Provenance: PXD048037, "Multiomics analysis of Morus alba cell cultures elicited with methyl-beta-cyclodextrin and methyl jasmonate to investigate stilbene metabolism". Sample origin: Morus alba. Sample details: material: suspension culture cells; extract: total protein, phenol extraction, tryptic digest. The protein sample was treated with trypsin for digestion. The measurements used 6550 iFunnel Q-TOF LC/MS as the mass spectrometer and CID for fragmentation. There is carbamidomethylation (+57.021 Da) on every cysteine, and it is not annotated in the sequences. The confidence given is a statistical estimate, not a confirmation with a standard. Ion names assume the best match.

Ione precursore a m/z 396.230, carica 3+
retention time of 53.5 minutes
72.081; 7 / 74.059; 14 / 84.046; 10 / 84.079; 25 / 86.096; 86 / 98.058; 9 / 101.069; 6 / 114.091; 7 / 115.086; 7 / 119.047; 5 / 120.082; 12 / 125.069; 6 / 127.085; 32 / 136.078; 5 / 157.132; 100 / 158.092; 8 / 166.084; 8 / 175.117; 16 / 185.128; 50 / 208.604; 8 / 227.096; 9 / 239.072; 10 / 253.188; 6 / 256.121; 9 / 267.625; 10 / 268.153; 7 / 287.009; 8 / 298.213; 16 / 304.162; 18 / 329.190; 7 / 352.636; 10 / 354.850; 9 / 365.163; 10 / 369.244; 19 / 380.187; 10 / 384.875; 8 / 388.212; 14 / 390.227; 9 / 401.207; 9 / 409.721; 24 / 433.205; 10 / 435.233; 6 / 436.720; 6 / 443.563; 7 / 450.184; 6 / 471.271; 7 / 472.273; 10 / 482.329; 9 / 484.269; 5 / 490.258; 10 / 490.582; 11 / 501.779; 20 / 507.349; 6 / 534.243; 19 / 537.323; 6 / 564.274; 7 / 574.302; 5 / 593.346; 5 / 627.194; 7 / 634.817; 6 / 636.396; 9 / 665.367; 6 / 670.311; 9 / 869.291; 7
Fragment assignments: 157.132 [a2], 86.096 [imm. L/I], 185.128 [b2], 409.721 [y6^2+], 501.779 [y8^2+], 369.244 [b4], 534.243 [y4], 304.162 [y2], 175.117 [y1], 298.213 [b3], 74.059 [imm. T], 267.625 [y4^2+], 433.205 [y3], 482.329 [b5], 401.207 [y6-NH3^2+], 636.396 [b6-NH3], 390.227 [p-H2O^3+], 158.092 [y1-NH3], 436.720 [y7-NH3^2+]
Putative IDs: {"ALLALK(carb)TEER": "90%"}
Modified residues: carbamylation on K6 | Chemical formula: C51H91N15O17 | Neutral mass: 1185.668 Da